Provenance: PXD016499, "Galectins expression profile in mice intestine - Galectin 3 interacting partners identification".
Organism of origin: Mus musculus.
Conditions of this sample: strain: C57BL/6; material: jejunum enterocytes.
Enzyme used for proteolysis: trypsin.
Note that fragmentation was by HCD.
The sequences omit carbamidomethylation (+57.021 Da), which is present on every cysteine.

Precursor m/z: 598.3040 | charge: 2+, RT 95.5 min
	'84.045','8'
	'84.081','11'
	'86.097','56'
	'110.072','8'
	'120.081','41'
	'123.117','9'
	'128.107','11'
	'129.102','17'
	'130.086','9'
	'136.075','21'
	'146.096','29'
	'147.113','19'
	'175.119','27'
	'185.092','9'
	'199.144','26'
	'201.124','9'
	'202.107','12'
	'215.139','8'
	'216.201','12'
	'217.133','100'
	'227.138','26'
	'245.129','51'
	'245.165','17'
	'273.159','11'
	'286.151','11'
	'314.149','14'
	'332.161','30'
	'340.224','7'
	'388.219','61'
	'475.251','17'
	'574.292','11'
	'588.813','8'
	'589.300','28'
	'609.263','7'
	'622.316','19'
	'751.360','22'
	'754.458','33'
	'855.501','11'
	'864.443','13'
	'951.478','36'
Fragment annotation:
84.045 immonium E-H2O
84.081 immonium K-NH3
86.097 immonium L/I
120.081 immonium F
129.102 y1-H2O
130.086 y1-NH3
146.096 a1
147.113 y1
185.092 internal SP
201.124 internal SL
217.133 a2
245.129 b2
273.159 y3-H2O
314.149 b3-H2O
332.161 b3
388.219 y4
475.251 y5
574.292 b5
589.300 precursor-H2O^2
622.316 y6
751.360 y7
864.443 y8
951.478 y9
Candidate sequences:
1) [Delta:H(2)C(2)]-FASLEFSPGSK - 75%
Neutral mass: 1194.593 Da